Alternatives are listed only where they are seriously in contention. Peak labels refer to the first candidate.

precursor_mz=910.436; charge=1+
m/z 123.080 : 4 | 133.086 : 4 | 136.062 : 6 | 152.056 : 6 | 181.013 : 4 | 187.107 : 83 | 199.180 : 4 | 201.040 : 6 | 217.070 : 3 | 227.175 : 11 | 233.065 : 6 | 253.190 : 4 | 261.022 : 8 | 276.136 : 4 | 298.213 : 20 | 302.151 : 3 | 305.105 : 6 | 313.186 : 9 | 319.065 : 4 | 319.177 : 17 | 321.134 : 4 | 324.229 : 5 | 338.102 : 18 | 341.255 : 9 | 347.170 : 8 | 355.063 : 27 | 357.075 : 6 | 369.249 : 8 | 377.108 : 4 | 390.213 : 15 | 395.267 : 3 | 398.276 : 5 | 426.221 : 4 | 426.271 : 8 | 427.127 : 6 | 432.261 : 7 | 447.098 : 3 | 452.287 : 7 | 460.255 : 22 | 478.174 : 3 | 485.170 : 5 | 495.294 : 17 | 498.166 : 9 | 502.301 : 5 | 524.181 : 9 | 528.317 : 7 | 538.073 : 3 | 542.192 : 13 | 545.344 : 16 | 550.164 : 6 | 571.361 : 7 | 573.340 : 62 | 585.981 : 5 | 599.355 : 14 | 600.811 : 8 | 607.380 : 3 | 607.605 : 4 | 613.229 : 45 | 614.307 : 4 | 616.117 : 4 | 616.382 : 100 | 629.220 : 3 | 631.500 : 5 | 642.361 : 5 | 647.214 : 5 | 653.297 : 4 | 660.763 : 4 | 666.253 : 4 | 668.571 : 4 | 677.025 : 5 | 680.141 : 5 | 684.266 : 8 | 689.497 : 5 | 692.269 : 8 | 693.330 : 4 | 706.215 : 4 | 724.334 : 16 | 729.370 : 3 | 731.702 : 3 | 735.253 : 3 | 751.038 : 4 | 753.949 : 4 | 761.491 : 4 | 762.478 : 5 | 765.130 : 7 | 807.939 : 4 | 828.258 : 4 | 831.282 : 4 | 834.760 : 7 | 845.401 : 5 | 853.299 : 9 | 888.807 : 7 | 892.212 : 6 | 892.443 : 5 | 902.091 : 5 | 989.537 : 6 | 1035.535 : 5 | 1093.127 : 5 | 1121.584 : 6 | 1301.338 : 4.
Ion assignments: y3 338.102 | y4 485.170 | y5 542.192 | y6 613.229 | y7 684.266 | b2 227.175 | b3 298.213 | b4 369.249 | b5 426.271 | b6 573.340 | y5-H2O 524.181 | y7-H2O 666.253 | a2 199.180 | a4 341.255 | a5 398.276 | a6 545.344 | internal-AGF 276.136 | internal-LAAG 313.186 | internal-AAGF 347.170
Likeliest peptide: ILAAGFDGM[Oxidation]
Probability correct: 99%
Modified residues: oxidation on M9
Molecular formula: C40H63N9O13S
Calculated mass: 909.4266 Da
Matched intensity: 28%
Bonds covered: 5 of 8
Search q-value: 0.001
Source protein: Glycoprotein endo-alpha-1,2-mannosidase-like protein (MANEAL, Q5VSG8)
Position in protein: 314-322
Species: Homo sapiens
Precursor neutral mass: 909.429 Da
Order not shown by the fragments: D7-M9

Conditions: Sample organism: Homo sapiens. Sample details: strain: A375; material: melanoma cells; genotype: wild type; extract: MHC class I immunopeptides (mild acid elution); method: Orbitrap Astral, data dependent acquisition. No digest: the peptides were measured without adding a protease. The technique used to fragment the peptides was HCD.